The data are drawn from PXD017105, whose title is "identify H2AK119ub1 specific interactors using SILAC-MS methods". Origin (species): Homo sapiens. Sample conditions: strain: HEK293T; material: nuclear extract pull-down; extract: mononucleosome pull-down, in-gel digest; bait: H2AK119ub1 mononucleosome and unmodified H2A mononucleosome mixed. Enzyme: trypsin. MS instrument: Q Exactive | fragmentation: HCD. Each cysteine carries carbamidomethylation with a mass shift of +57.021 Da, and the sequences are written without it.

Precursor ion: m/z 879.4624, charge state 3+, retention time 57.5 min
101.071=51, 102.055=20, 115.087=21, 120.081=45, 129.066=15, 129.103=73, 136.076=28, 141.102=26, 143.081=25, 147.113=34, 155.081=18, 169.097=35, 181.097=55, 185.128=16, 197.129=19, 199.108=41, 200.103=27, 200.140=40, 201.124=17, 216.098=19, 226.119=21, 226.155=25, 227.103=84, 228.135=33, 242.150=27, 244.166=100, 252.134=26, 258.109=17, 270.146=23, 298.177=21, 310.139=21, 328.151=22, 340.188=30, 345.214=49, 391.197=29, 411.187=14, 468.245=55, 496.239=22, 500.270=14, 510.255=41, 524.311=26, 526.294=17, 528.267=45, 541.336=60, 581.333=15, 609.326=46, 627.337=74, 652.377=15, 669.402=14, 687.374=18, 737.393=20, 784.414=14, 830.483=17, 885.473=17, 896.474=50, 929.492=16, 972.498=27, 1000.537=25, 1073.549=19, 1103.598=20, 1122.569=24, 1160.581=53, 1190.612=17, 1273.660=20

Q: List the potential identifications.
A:
#1 TPETVVPTAPELQISTSTDQPVTPK, secure, 99%

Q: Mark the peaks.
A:
mz,ion
244.166,y2
227.103,internal PE
627.337,b6
129.103,y1-H2O
541.336,y5
181.097,b2-H2O
468.245,internal PELQ
1160.581,y11
101.071,immonium Q
896.474,b9
345.214,y3
609.326,b6-H2O
528.267,b5
510.255,b5-H2O
199.108,b2
169.097,internal AP
147.113,y1
340.188,internal PEL
972.498,y9
242.150,internal LQ
141.102,internal AP-CO
252.134,internal PTA-H2O
524.311,y5-NH3
226.155,y2-H2O
1122.569,b11
270.146,internal PTA
328.151,b3
496.239,internal PTAPE
226.119,internal QP
298.177,internal VPT
310.139,b3-H2O
1273.660,y12
102.055,immonium E
1073.549,y10
197.129,internal VP
201.124,internal TV
885.473,y8
581.333,internal PELQI
784.414,y7
411.187,b4-H2O
500.270,a5

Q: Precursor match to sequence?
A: Since the calculated m/z is 879.4604, the error works out to +2.3 ppm.

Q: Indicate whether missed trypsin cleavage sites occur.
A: None.

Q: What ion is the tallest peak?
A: The peak at m/z 244.166 is assigned to y2, which represents the last 2 residues (PK), charge 1+.

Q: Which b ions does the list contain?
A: b2, b3, b5, b6, b9 and b11.